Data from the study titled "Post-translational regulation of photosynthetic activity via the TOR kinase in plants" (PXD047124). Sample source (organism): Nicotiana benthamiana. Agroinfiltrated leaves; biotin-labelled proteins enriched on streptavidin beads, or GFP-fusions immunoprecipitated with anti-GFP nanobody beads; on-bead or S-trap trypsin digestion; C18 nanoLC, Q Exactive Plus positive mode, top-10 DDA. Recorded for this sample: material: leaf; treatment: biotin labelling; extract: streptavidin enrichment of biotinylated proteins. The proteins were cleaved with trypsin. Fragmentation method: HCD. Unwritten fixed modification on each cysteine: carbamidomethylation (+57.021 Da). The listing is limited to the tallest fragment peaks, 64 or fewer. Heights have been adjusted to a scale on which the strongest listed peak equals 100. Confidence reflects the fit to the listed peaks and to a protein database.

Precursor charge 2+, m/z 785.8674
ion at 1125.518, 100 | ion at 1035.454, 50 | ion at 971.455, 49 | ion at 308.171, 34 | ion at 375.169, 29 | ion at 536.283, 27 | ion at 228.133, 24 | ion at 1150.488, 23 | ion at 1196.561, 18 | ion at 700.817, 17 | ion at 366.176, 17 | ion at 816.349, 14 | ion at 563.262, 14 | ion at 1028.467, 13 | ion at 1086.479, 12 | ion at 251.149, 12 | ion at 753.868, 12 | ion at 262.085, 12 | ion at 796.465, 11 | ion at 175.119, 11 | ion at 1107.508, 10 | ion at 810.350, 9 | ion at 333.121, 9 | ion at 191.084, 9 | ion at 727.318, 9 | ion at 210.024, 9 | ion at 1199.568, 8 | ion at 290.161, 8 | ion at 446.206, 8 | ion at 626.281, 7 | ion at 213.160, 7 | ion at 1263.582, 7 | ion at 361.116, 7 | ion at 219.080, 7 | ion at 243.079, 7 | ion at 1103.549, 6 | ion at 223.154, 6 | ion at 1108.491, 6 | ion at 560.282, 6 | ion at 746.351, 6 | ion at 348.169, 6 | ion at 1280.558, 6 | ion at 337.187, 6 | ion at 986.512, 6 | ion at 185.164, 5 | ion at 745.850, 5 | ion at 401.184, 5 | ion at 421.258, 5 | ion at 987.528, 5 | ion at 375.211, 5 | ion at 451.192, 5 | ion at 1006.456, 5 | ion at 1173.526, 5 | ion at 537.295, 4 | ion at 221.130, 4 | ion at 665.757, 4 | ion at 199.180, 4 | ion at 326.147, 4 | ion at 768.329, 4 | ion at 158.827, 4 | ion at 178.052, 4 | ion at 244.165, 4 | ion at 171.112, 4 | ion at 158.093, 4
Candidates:
- AVHLDPQPFDM(ox)ER	near certain, 99%
Modifications: oxidation on M11
Elemental formula: C68H103N19O22S
Bond coverage: 7 of 12
Order not fixed by the main ion series: A1-V2, P6-Q7, P8-D10, M11-E12
Ion assignments: y1-17 (158.09) | b2 (171.11) | y1 (175.12) | b3-18 (290.16) | b3 (308.17) | internal HLD (366.18) | b4 (421.26) | y3 (451.19) | b5 (536.28) | y11(2+) (700.82) | y6-64 (746.35) | p-64(2+) (753.87) | y6 (810.35) | y8-64 (971.46) | y8 (1035.45) | y9-64 (1086.48) | y9 (1150.49) | y10-64 (1199.57) | y10 (1263.58)